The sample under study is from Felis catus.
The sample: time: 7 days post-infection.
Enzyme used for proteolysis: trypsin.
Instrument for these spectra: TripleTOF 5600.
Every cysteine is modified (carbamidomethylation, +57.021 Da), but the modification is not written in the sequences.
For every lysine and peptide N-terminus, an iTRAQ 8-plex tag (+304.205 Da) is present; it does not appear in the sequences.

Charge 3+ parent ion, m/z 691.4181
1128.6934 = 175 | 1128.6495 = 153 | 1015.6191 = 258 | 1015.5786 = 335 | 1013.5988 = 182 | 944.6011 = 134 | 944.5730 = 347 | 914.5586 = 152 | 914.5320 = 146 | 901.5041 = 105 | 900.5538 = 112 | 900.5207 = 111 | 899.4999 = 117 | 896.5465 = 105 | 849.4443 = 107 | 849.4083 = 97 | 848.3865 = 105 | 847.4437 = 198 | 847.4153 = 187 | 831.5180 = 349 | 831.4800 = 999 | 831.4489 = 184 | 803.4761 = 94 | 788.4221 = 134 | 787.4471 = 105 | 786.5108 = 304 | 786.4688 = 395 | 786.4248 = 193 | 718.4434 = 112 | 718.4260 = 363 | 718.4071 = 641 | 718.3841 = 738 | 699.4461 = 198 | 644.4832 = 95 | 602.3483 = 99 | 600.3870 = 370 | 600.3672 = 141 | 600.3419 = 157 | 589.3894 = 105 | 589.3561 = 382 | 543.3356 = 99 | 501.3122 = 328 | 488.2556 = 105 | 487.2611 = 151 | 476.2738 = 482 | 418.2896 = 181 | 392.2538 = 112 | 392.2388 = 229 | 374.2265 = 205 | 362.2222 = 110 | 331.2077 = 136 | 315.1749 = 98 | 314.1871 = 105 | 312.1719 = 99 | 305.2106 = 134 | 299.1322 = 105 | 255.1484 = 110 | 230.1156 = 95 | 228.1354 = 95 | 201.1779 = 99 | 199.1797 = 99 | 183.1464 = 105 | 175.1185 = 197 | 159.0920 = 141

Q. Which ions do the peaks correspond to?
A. 175.1185 is y1 +R | 331.2077 is y3 +GV | 501.3122 is y5 +GL | 600.3870 is y6 +V | 699.4461 is y7 +V | 786.4688 is y8 +S | 914.5320 is y9 +Q | 1015.5786 is y10 +T | 1128.6934 is y11 +L | 476.2738 is b2 +GN | 589.3561 is b3 +L | 718.4071 is b4 +E | 831.4800 is b5 +L | 944.5730 is b6 +I | 314.1871 is y3-NH3 | 896.5465 is y9-H2O | 305.2106 is cleaved tag

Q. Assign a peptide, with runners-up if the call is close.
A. GNLELILTQSVVGLGVR (prob. 99%)

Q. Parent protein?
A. Large ribosomal subunit protein bL9m (MRPL9, A0ABI7ZCY4), residues 93 to 109.

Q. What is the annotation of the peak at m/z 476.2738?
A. The ion at m/z 476.2738 is b2, corresponding to the first 2 residues (GN), charge 1+.

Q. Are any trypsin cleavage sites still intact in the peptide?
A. None.